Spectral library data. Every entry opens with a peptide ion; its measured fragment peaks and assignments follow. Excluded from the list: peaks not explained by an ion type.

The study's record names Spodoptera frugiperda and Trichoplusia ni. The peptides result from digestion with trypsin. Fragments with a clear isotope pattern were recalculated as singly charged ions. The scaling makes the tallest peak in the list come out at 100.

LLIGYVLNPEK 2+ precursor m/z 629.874
129.102 3 y1-H2O+
130.086 3 y1-NH3+
136.076 9 Y immonium
147.113 4 y1+
171.112 2 int(IG)
199.181 67 a2+
227.104 2 int(PE)
227.176 52 b2+
276.155 2 y2+
320.161 11 int(GYV)
334.177 7 int(IGY)
355.194 3 y3-H2O+
373.209 44 y3+
433.244 8 int(IGYV)
470.226 4 y4-NH3+
487.253 23 y4+
600.335 25 y5+
699.406 23 y6+
862.469 26 y7+
919.490 100 y8+
1032.571 93 y9+
ID confidence: very strong

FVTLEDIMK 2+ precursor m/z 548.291
120.081 100 F immonium
129.102 11 y1-H2O+
130.086 7 y1-NH3+
147.113 12 y1+
173.129 2 int(VT-CO)
183.114 1 int(VT-H2O)
187.144 13 int(TL-CO)
197.129 2 int(TL-H2O)
201.123 6 int(VT)
215.139 12 int(TL)
219.149 56 a2+
229.119 3 int(DI)
243.135 2 int(LE)
245.076 3 int(ED)
247.144 9 b2+
278.153 12 y2+
344.180 3 int(TLE)
348.193 2 b3+
358.160 8 int(LED)
391.236 5 y3+
443.253 2 int(VTLE)
459.208 17 int(TLED)
506.265 6 y4+
635.308 8 y5+
748.389 4 y6+
849.438 20 y7+
948.514 2 y8+
ID confidence: very strong

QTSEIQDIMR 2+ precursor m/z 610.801
175.119 29 y1+
202.118 3 a2+
212.103 17 b2-H2O+
213.087 5 b2-NH3+
230.113 11 b2+
299.138 9 b3-H2O+
306.159 10 y2+
312.154 4 int(SEI-H2O)
330.165 20 int(SEI)
428.176 4 b4-H2O+
429.164 15 b4-NH3+
534.270 36 y4+
645.294 16 y5-NH3+
662.330 88 y5+
775.414 69 y6+
784.347 3 b7-H2O+
904.450 23 y7+
991.489 100 y8+
1092.543 19 y9+
ID confidence: very strong

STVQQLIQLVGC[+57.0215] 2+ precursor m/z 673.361
179.049 54 y1+
189.089 4 b2+
228.134 8 int(VQ)
236.070 100 y2+
242.150 9 int(QL)
257.124 5 int(QQ)
270.147 6 b3-H2O+
335.139 18 y3+
341.220 5 int(QLV)
355.235 8 int(QLI)
416.214 6 b4+
526.265 6 b5-H2O+
544.269 6 b5+
639.344 7 b6-H2O+
657.359 18 b6+
770.438 6 b7+
898.505 16 b8+
1011.577 8 b9+
ID confidence: very strong

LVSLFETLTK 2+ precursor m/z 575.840
120.081 2 F immonium
129.102 1 y1-H2O+
147.113 1 y1+
159.112 2 int(VS-CO)
173.128 6 int(SL-CO)
185.165 57 a2+
187.108 2 int(VS)
201.125 3 int(SL)
213.161 18 b2+
248.160 3 y2+
277.121 2 int(FE)
282.182 3 b3-H2O+
300.192 6 b3+
348.190 2 int(SLF)
361.246 6 y3+
378.167 2 int(FET)
462.293 8 y4+
591.336 6 y5+
738.410 27 y6+
851.486 9 y7+
920.508 3 y8-H2O+
938.521 100 y8+
1037.590 9 y9+
ID confidence: very strong

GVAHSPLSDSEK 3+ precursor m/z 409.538
129.103 100 a2+
130.065 5 y2-NH3++
130.086 27 y1-NH3+
147.113 32 y1+
157.097 10 b2+
276.155 9 y2+
296.135 11 int(AHS)
363.187 42 y3+
365.193 26 b4+
452.223 8 b5+
478.214 13 y4+
565.245 84 y5+
678.334 9 y6+
775.384 14 y7+
862.418 23 y8+
ID confidence: very strong